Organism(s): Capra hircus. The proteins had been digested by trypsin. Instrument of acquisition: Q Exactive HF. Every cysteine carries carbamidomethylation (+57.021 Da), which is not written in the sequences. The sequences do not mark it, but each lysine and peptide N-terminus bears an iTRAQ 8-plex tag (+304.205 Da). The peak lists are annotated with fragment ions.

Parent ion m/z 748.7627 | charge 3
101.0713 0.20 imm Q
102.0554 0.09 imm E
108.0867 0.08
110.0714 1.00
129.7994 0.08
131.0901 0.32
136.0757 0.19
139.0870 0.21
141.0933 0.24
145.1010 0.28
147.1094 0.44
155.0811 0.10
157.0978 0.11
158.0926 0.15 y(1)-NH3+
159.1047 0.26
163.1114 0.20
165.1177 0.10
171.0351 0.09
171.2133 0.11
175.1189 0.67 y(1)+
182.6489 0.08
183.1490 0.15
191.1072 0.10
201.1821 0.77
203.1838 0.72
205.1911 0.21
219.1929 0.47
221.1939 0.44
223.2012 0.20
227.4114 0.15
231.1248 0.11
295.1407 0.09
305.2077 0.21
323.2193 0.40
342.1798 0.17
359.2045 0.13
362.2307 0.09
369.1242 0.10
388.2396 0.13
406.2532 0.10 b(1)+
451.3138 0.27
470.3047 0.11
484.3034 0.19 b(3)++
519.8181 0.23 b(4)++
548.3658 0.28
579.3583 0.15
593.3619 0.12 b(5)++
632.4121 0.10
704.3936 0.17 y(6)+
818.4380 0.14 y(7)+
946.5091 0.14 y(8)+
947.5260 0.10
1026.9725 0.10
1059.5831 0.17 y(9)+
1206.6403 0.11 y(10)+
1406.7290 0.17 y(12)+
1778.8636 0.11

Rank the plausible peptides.
TKEAFLQNSTLLDR
Assignment confidence: secure

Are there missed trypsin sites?
1 altogether: after K2.

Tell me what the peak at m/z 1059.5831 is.
The peak at m/z 1059.5831 is the ion y(9)+, which here means the last 9 residues (LQNSTLLDR), charge 1+.

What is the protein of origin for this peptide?
Nesprin-2 (SYNE2, A0A452F2C5), residues 5419 to 5432 (shared; other genes: 1).

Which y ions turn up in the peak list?
y1, y6, y7, y8, y9, y10 and y12.